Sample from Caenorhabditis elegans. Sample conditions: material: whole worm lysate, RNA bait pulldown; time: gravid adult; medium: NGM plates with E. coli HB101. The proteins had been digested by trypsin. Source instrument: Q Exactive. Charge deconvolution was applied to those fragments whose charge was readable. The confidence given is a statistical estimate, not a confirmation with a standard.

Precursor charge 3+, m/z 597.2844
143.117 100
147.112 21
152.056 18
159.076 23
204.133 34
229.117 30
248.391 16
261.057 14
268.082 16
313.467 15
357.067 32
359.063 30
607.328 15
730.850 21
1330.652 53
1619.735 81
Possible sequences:
1. GIC(+57.02)EGEEDAERGLVAGK (confidence 0.90)
PTMs: carbamidomethylation on C3 | Precursor mass error: +0.1 ppm | Share of listed intensity explained: 56% | Bonds covered: 4 of 16 | Observed mass: 1788.831 Da
Peak assignments:
143.117 → a2+
147.112 → y1+
204.133 → y2+
1330.652 → y13+
1619.735 → y15+